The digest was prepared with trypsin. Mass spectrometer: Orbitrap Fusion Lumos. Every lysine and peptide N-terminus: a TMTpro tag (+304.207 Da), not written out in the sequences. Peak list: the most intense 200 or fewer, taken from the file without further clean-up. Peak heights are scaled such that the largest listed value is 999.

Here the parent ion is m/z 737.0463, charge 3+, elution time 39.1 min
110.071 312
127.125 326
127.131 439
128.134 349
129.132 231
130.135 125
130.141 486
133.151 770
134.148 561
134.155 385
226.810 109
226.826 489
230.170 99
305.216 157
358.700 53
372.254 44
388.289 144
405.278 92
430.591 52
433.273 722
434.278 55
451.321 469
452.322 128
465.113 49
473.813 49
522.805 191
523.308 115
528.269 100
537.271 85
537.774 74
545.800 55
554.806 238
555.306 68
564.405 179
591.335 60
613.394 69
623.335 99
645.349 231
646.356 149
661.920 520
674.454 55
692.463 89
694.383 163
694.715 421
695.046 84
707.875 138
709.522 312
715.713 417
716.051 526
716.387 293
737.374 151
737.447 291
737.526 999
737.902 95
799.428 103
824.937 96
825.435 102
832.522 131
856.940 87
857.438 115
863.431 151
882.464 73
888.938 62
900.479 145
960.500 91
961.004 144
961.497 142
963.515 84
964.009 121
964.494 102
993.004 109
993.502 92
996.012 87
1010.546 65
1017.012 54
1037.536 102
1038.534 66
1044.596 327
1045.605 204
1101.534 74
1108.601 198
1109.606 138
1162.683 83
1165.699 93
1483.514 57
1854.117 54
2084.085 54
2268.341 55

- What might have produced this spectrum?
  QPDAM(+15.99)THPDGM(+15.99)QIK [near certain]

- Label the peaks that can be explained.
  y1+ (451.32), y2+ (564.41), y3+ (692.46), y7+ (1108.60), y7++ (554.81), y8++ (623.34), y13++ (888.94), b1+ (433.27), b3+ (645.35), b5+ (863.43), b7+ (1101.53), y3-H2O+ (674.45), y5-CH4SO+ (832.52), y7-CH4SO+ (1044.60), y7-CH4SO++ (522.81), y7-H2O++ (545.80), y8-CH4SO++ (591.34), y13-CH4SO++ (856.94), b5-CH4SO+ (799.43), b6-CH4SO+ (900.48), b7-CH4SO+ (1037.54), a1+ (405.28), p-CH4SO+++ (715.71), H immonium (110.07), cleaved tag (305.22), reporter ion (127.13), reporter ion (127.13), reporter ion (128.13), reporter ion (129.13), reporter ion (130.14), reporter ion (130.14), reporter ion (133.15), reporter ion (134.15), reporter ion (134.16), b1+ 13C (434.28), y1+ 13C (452.32), y7-CH4SO++ 13C (523.31), y7++ 13C (555.31), b3+ 13C (646.36), p-CH4SO+++ 13C (716.05), p-CH4SO+++ 13C2 (716.39), y13-CH4SO++ 13C (857.44), b7-CH4SO+ 13C (1038.53), y7-CH4SO+ 13C (1045.61), y7+ 13C (1109.61)

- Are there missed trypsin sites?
  None present.